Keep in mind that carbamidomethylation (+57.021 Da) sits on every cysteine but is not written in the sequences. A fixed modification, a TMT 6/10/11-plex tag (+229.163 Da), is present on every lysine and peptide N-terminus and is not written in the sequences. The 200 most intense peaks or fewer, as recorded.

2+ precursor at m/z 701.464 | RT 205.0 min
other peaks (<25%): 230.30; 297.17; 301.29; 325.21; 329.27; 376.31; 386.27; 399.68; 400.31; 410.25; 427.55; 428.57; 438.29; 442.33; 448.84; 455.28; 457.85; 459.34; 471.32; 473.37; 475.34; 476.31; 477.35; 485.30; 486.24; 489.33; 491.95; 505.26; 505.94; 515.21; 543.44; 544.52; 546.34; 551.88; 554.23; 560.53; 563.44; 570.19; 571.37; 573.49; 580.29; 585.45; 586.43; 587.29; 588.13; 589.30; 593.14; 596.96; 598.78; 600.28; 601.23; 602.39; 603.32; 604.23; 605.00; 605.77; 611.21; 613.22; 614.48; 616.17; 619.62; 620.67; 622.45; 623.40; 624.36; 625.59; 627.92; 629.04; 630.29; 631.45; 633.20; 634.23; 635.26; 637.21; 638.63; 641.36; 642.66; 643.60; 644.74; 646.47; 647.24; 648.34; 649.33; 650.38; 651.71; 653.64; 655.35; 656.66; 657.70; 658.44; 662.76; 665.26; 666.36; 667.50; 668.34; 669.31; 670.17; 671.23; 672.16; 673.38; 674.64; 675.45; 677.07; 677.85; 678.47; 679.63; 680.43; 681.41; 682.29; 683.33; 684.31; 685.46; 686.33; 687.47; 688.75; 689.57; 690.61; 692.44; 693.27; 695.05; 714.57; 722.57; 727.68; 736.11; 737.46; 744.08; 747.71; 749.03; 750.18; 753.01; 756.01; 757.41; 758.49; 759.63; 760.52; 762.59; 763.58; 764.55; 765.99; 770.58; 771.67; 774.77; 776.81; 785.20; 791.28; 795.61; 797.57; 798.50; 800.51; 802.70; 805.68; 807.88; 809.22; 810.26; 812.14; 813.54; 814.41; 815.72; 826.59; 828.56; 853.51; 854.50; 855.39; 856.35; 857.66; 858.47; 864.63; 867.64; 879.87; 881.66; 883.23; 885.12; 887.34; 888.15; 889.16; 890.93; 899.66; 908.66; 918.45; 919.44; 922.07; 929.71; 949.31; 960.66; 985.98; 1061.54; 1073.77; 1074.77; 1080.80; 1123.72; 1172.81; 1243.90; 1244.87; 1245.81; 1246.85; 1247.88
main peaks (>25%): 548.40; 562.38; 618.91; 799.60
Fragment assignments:
603.32	y6
960.66	y7
1073.77	y8
329.27	b1
442.33	b2
799.60	b3
505.94	b6++
1123.72	b7
562.38	b7++
618.91	b8++
301.29	a1
771.67	a3
692.44	p-H2O++
604.23	y6 M+1
800.51	b3 M+1
1074.77	y8 M+1
Candidates, best first: {"VLKPGGLLF": 0.99}
Modifications: only the fixed ones; Chemical formula: C63[13C]8H118N12[15N]2O14; Backbone bonds with an ion: 6 of 8; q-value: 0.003; Specificity: one end was not made by the enzyme

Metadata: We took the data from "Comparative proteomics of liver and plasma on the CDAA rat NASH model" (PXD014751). Species of origin: Rattus norvegicus. Sample conditions: strain: Han Wistar (RjHan:WI); time: 12 weeks on diet; diet: CDAA and CSAA animals mixed in one TMT plex. The protein sample was treated with trypsin for digestion. Fragmentation: CID; instrument: Orbitrap Fusion Lumos. Fragments were measured at unit resolution, so match them within 0.5 m/z.